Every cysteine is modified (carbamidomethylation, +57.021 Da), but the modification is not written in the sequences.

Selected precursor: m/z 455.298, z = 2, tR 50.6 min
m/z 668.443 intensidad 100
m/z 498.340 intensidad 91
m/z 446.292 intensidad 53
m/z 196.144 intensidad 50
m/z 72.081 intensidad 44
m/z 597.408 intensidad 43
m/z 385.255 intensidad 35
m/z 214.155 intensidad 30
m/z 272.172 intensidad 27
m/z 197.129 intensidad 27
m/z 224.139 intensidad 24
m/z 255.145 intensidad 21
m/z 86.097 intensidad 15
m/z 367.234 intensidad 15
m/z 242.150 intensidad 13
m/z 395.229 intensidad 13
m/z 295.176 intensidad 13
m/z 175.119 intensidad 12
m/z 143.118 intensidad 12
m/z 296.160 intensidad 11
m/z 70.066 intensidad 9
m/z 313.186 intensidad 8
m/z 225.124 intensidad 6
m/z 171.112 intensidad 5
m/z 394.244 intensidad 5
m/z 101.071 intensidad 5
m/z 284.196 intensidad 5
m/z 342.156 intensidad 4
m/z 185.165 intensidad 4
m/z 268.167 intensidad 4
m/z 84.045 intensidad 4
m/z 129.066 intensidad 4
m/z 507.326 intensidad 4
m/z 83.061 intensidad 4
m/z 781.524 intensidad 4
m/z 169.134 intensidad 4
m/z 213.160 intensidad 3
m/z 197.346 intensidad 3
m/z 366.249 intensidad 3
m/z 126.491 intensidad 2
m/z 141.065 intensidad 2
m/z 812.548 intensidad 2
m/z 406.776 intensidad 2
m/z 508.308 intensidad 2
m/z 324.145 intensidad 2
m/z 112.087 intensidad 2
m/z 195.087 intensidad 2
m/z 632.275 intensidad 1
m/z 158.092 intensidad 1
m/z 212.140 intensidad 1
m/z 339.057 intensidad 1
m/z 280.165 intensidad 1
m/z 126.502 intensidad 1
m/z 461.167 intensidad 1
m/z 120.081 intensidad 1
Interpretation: QLAVLLPR (confidence 0.99)
Molecular formula: C42H76N12O10 | Share of listed intensity explained: 82% | Backbone bonds with an ion: 7 of 7 | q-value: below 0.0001 | Source protein: Uncharacterized protein (SMACR_03428, A0A8S8ZHL7) | Order not shown by the fragments: none
Marked peaks: [(70.066, "Imm-P"), (72.081, "Imm-V"), (84.045, "Imm-Q-17"), (86.097, "Imm-L/I"), (101.071, "a1"), (112.087, "Imm-R-17"), (143.118, "internal AV-28"), (158.092, "y1-17"), (171.112, "internal AV"), (175.119, "y1"), (185.165, "internal VL-28"), (213.160, "internal VL"), (214.155, "a2"), (224.139, "b2-18"), (225.124, "b2-17"), (242.150, "b2"), (255.145, "y2-17"), (272.172, "y2"), (284.196, "internal LAV"), (295.176, "b3-18"), (296.160, "b3-17"), (313.186, "b3"), (385.255, "y3"), (394.244, "b4-18"), (395.229, "b4-17"), (446.292, "p-18^2+"), (498.340, "y4"), (507.326, "b5-18"), (508.308, "b5-17"), (597.408, "y5"), (668.443, "y6"), (781.524, "y7")]

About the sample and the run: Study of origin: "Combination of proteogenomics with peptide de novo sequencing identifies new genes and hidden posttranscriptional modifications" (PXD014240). The sample was sourced from Sordaria macrospora. Sample details: strain: R19027 (wild type); genotype: wild type; genome: PRJNA391581; material: mycelium; time: 7 days; medium: BMM liquid medium; method: trypsin digestion, pH 8. Proteins were digested with trypsin.